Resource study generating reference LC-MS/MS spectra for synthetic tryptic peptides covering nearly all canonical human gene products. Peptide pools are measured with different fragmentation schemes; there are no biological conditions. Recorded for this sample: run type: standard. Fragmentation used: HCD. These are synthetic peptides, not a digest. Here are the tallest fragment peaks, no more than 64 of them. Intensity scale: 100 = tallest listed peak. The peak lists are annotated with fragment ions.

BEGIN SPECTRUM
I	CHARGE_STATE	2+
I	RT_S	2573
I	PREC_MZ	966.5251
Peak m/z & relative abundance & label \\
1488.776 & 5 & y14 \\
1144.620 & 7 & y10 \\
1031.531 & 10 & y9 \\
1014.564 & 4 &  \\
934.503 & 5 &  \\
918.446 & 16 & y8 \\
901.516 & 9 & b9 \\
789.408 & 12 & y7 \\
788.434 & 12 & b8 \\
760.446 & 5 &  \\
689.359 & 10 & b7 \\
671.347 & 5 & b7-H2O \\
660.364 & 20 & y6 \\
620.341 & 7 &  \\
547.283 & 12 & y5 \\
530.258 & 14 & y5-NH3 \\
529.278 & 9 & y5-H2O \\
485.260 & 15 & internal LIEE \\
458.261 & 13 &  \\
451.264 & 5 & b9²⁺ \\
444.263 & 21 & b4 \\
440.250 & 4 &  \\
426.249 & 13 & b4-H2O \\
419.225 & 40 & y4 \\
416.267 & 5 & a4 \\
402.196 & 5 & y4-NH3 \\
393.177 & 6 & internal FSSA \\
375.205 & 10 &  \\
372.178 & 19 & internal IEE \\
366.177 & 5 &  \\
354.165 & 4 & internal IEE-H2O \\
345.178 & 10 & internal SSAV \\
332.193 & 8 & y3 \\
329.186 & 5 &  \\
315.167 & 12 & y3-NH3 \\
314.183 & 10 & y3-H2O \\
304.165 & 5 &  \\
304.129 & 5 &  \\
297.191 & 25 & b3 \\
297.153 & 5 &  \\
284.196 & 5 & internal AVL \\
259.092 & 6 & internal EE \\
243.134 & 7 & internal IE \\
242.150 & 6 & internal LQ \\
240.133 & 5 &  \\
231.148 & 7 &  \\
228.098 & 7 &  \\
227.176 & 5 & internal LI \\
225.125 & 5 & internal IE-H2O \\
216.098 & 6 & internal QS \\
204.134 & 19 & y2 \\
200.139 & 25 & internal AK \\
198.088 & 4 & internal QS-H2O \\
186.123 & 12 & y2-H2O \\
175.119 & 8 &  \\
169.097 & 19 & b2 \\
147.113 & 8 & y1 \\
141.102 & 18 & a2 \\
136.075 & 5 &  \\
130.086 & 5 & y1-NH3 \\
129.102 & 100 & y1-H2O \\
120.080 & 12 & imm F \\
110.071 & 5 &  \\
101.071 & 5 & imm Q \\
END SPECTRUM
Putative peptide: PAKFSSAVLIEELQSQGK (prob. 99%)
Mods: none | Elemental formula: C86H142N22O28 | Monoisotopic mass: 1931.0364 Da | Matched intensity: 85% | Backbone bonds with an ion: 14 of 17